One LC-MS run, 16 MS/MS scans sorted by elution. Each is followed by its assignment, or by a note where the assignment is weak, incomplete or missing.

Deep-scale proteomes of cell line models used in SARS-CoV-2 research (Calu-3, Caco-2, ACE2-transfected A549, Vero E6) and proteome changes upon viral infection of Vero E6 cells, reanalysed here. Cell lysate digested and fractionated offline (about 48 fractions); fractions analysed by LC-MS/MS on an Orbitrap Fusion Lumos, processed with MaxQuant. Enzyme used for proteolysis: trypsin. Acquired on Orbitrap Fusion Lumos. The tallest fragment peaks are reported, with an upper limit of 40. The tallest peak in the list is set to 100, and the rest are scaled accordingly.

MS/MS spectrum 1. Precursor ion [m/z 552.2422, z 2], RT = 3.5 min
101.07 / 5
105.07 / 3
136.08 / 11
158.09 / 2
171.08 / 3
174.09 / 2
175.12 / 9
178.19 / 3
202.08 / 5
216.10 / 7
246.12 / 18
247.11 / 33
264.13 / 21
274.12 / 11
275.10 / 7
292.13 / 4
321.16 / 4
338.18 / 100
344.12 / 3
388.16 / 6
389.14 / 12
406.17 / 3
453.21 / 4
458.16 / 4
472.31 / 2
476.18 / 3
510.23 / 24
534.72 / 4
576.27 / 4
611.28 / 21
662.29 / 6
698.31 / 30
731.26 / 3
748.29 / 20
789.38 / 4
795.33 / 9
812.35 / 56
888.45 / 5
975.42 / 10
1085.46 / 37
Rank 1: QYNSTGDYR (prob. 0.99)
Elemental formula: C46H66N14O18
Mass error: +1.7 ppm
Fragment annotation: 101.07 [a1], 136.08 [imm. Y], 158.09 [y1-NH3], 175.12 [y1], 247.11 [y4-NH3(2+)], 264.13 [a2], 274.12 [b2-H2O], 275.10 [b2-NH3], 292.13 [b2], 321.16 [y2-NH3], 338.18 [y2], 388.16 [b3-H2O], 389.14 [b3-NH3], 406.17 [b3], 453.21 [y3], 476.18 [b4-NH3], 510.23 [y4], 611.28 [y5], 698.31 [y6], 748.29 [b7-H2O], 795.33 [y7-NH3], 812.35 [y7], 975.42 [y8]

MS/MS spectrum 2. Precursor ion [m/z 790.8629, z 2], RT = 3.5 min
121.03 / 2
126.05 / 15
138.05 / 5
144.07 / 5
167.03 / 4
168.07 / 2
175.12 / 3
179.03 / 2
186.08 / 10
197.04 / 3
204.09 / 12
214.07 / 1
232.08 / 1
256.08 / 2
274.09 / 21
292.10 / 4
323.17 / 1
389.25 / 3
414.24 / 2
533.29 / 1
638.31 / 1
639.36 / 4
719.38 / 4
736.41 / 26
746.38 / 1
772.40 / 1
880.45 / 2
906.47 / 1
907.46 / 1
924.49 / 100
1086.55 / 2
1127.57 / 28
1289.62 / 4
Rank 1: no peptide assigned

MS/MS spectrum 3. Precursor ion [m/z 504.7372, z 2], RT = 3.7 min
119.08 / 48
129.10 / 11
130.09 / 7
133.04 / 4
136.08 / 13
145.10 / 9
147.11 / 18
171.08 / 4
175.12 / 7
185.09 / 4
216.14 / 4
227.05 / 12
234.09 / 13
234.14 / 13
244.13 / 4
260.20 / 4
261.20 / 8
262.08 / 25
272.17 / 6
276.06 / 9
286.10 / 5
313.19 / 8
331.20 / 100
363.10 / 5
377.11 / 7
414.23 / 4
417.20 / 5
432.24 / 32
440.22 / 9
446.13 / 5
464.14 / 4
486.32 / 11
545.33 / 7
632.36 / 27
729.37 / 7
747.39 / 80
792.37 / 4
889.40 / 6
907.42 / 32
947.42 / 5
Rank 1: TC[+57.0215]DSITPSK (prob. 0.99)
Elemental formula: C40H69N11O17S
Mass error: +0.5 ppm
Fragment annotation: 129.10 [y1-H2O], 130.09 [y1-NH3], 133.04 [imm. C(cam)], 147.11 [y1], 185.09 [internal-PS], 216.14 [y2-H2O], 234.09 [a2], 234.14 [y2], 262.08 [b2], 276.06 [internal-C[+57.0215]D], 313.19 [y3-H2O], 331.20 [y3], 363.10 [internal-C[+57.0215]DS], 377.11 [b3], 414.23 [y4-H2O], 417.20 [internal-DSIT], 432.24 [y4], 446.13 [b4-H2O], 464.14 [b4], 545.33 [y5], 632.36 [y6], 729.37 [y7-H2O], 747.39 [y7], 889.40 [y8-H2O], 907.42 [y8]

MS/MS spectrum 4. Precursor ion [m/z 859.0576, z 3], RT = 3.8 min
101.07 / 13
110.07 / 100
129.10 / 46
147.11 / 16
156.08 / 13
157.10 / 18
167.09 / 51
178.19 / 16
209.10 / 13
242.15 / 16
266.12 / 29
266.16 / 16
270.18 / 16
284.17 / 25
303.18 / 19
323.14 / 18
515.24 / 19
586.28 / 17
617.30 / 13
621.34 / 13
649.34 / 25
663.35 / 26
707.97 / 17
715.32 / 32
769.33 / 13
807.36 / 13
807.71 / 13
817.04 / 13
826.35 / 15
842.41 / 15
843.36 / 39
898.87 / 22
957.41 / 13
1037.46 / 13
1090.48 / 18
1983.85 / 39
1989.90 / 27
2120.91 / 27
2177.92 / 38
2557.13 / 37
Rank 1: no reliable match

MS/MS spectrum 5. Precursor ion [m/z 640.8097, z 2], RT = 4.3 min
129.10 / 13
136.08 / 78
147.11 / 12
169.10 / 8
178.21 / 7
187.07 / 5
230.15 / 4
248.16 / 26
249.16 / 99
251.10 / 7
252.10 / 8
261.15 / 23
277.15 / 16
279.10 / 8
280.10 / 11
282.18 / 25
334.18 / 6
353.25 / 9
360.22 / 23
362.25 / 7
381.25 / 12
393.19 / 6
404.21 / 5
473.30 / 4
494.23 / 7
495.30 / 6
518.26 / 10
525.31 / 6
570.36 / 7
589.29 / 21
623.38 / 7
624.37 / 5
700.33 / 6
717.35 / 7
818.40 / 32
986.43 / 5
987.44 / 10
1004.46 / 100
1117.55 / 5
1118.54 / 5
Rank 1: YLGETQANQEK (prob. 0.99)
Elemental formula: C54H85N15O21
Mass error: +0.3 ppm
Fragment annotation: 129.10 [y1-H2O], 136.08 [imm. Y], 147.11 [y1], 187.07 [internal-GE], 249.16 [a2], 277.15 [b2], 334.18 [b3], 404.21 [y3], 494.23 [y9-NH3(2+)], 518.26 [y4], 589.29 [y5], 700.33 [y6-NH3], 717.35 [y6], 818.40 [y7], 1004.46 [y9], 1117.55 [y10]

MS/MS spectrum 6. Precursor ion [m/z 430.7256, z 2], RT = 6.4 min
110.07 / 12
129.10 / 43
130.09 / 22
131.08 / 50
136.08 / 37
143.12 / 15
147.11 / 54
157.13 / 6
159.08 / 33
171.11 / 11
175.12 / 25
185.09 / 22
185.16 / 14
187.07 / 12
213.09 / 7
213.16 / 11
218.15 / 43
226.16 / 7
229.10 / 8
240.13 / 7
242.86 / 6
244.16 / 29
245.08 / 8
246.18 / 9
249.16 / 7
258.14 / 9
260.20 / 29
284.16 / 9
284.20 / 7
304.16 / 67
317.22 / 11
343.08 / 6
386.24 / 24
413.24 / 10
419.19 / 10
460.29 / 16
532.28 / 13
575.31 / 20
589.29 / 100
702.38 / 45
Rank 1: unidentified

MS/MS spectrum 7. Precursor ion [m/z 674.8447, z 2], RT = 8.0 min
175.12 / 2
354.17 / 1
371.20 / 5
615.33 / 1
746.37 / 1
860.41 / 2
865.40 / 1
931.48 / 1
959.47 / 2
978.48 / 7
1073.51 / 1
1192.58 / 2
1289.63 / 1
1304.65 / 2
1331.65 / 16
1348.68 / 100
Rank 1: RVDLMMNVNTR (prob. 0.99)
Elemental formula: C54H97N19O17S2
Mass error: -0.2 ppm
Fragment annotation: 175.12 [y1], 354.17 [b3-NH3], 371.20 [b3], 615.33 [b5], 746.37 [b6], 860.41 [b7], 865.40 [y7], 931.48 [a8], 959.47 [b8], 978.48 [y8], 1073.51 [b9], 1192.58 [y10], 1348.68 [prec]

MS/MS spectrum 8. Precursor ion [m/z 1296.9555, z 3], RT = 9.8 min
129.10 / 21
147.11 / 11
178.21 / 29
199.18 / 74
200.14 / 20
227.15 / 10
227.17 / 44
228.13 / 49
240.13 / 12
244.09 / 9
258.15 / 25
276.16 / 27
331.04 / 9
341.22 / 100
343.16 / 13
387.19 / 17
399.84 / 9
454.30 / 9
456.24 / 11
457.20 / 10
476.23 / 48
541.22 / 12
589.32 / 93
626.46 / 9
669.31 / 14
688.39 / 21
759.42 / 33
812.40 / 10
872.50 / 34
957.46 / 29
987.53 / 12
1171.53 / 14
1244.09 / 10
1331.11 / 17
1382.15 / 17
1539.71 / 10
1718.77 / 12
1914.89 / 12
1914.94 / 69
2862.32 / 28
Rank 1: IINLDNESQTTSSSNNEKPGEQEKEEDIAVLAEEK (prob. 0.90)
Elemental formula: C160H262N44O68
Mass error: +1.3 ppm
Fragment annotation: 129.10 [y1-H2O], 147.11 [y1], 199.18 [a2], 200.14 [internal-IN-CO], 227.17 [b2], 228.13 [internal-IN], 244.09 [internal-NE], 258.15 [y2-H2O], 276.16 [y2], 341.22 [b3], 343.16 [internal-NLD], 387.19 [y3-H2O], 454.30 [b4], 456.24 [internal-INLD], 457.20 [internal-NLDN], 476.23 [y4], 541.22 [internal-PGEQE], 589.32 [y5], 669.31 [internal-PGEQEK], 688.39 [y6], 759.42 [y7], 812.40 [b7], 872.50 [y8], 957.46 [y17(2+)], 987.53 [y9], 1718.77 [b16], 2862.32 [y26]

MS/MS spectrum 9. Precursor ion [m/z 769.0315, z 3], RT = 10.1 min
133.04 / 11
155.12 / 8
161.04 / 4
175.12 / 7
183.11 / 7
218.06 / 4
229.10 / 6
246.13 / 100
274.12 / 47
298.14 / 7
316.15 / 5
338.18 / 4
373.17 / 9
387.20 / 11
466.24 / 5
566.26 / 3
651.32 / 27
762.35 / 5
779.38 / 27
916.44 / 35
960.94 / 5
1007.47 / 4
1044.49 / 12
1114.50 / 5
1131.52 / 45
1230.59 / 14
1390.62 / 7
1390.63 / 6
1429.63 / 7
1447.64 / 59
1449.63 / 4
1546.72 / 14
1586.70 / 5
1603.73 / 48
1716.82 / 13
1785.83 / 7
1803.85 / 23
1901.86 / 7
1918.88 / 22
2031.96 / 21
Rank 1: C[+57.0215]LIDSLGVGC[+57.0215]VSQHQGQQYR (prob. 0.99)
Elemental formula: C95H153N31O32S2
Mass error: -0.5 ppm
Fragment annotation: 133.04 [a1], 175.12 [y1], 218.06 [internal-GC[+57.0215]], 246.13 [a2], 274.12 [b2], 298.14 [internal-IDS-H2O], 316.15 [internal-IDS], 338.18 [y2], 373.17 [internal-DSLG], 387.20 [b3], 466.24 [y3], 566.26 [y9(2+)], 651.32 [y5], 762.35 [y6-NH3], 779.38 [y6], 916.44 [y7], 1044.49 [y8], 1114.50 [y9-NH3], 1131.52 [y9], 1230.59 [y10], 1390.63 [y11], 1429.63 [y12-H2O], 1447.64 [y12], 1546.72 [y13], 1586.70 [y14-NH3], 1603.73 [y14], 1716.82 [y15], 1785.83 [y16-H2O], 1803.85 [y16], 1901.86 [y17-NH3], 1918.88 [y17], 2031.96 [y18]

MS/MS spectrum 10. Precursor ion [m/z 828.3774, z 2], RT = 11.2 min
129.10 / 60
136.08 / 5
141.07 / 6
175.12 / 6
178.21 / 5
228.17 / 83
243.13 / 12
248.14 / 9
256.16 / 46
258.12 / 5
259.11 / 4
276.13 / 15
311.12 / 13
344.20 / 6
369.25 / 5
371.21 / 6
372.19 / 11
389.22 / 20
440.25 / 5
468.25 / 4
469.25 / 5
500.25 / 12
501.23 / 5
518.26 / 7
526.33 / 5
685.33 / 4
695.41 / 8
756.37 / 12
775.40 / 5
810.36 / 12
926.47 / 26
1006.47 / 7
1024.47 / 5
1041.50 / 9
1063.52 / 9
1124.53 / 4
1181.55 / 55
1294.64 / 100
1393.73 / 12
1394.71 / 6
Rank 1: unassigned

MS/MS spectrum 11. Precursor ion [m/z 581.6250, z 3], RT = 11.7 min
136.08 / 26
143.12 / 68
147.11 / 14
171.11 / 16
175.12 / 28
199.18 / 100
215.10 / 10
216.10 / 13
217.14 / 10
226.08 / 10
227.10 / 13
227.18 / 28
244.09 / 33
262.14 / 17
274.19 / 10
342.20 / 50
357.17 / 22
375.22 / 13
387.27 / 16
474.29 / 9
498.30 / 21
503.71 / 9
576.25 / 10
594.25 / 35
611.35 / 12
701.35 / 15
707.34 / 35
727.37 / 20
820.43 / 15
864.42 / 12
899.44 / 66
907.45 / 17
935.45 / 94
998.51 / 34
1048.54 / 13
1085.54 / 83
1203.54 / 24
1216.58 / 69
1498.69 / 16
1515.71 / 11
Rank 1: GLTDLMNVC[+57.0215]QHVLDK (prob. 0.98)
Elemental formula: C73H123N21O24S2
Mass error: +2.3 ppm
Fragment annotation: 143.12 [a2], 147.11 [y1], 171.11 [b2], 262.14 [y2], 375.22 [y3], 474.29 [y4], 611.35 [y5], 899.44 [y7], 998.51 [y8]

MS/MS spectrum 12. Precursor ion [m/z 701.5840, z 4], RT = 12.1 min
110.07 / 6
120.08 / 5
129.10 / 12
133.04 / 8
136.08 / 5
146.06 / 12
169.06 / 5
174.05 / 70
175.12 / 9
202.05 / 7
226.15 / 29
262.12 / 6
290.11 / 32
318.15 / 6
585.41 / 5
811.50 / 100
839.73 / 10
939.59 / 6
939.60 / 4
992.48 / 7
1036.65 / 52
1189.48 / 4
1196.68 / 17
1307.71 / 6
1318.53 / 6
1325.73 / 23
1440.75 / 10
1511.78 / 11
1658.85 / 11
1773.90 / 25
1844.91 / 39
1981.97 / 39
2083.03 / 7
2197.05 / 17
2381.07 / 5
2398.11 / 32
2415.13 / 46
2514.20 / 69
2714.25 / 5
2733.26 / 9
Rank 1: not identified

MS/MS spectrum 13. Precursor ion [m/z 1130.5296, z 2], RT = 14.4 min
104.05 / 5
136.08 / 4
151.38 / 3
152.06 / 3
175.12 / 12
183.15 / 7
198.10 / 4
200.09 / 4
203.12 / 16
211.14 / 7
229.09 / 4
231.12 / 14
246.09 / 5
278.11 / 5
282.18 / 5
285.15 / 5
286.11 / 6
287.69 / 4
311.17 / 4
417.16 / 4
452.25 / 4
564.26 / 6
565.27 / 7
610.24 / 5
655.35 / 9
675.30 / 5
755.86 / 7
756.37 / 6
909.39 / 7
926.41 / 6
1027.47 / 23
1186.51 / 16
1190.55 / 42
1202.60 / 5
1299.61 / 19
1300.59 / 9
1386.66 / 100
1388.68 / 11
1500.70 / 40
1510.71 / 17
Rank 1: MVMNNGLNPVYNEESFVFR (prob. 0.90)
Elemental formula: C100H150N26O30S2
Mass error: -0.3 ppm
Fragment annotation: 104.05 [imm. M], 136.08 [imm. Y], 175.12 [y1], 203.12 [a2], 229.09 [internal-NN], 231.12 [b2], 246.09 [internal-MN], 278.11 [internal-YN], 285.15 [internal-NGL], 286.11 [internal-NNG], 311.17 [internal-NPV], 655.35 [y5], 1027.47 [y8], 1190.55 [y9], 1386.66 [y11], 1500.70 [y12]

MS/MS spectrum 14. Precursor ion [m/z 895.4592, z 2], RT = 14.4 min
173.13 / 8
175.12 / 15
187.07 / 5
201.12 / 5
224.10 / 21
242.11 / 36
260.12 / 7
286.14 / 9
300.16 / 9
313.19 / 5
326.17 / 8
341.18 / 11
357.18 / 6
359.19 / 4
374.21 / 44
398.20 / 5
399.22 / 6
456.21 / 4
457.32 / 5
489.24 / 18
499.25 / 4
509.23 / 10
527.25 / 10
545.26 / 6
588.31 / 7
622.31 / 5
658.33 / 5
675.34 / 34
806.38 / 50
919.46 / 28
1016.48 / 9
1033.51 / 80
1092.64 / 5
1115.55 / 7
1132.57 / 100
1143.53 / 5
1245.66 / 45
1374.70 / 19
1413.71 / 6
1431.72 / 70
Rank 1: ASTVGEIVNLMSVDAQR (prob. 0.99)
Elemental formula: C74H128N22O27S
Mass error: -0.1 ppm
Fragment annotation: 173.13 [internal-TV-CO], 175.12 [y1], 187.07 [internal-GE], 201.12 [internal-TV], 242.11 [b3-H2O], 260.12 [b3], 286.14 [internal-VGE], 300.16 [internal-GEI], 341.18 [b4-H2O], 359.19 [b4], 374.21 [y3], 398.20 [b5-H2O], 399.22 [internal-VGEI], 489.24 [y4], 527.25 [b6-H2O], 545.26 [b6], 588.31 [y5], 658.33 [b7], 675.34 [y6], 806.38 [y7], 919.46 [y8], 1016.48 [y9-NH3], 1033.51 [y9], 1115.55 [y10-NH3], 1132.57 [y10], 1245.66 [y11], 1374.70 [y12], 1413.71 [y13-H2O], 1431.72 [y13]

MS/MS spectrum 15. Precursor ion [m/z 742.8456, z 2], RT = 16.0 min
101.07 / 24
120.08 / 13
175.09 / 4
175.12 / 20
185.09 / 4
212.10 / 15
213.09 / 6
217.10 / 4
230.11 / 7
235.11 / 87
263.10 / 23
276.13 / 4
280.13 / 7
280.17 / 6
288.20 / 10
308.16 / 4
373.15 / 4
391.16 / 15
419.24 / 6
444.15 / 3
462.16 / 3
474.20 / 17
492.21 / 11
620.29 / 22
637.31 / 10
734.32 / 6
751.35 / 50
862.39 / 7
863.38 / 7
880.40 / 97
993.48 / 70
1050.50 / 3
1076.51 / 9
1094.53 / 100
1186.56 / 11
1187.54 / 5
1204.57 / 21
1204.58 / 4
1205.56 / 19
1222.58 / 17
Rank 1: no confident match

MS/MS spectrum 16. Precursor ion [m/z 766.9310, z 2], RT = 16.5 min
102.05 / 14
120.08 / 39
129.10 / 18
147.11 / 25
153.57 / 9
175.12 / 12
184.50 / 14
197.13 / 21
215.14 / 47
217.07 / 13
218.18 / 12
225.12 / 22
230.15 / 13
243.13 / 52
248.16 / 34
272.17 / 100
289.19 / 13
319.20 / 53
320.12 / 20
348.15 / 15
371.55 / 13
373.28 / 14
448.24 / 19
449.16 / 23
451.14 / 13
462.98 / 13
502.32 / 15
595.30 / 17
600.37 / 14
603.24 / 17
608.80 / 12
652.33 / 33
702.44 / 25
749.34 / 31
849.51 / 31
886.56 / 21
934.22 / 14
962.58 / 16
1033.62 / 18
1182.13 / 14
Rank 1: ELEQAIFSLELLK (prob. 0.99)
Elemental formula: C71H117N15O22
Mass error: -1.5 ppm
Fragment annotation: 102.05 [a1], 120.08 [imm. F], 129.10 [y1-H2O], 147.11 [y1], 215.14 [a2], 225.12 [b2-H2O], 243.13 [b2], 373.28 [y3], 502.32 [y4], 702.44 [y6], 849.51 [y7], 962.58 [y8], 1033.62 [y9]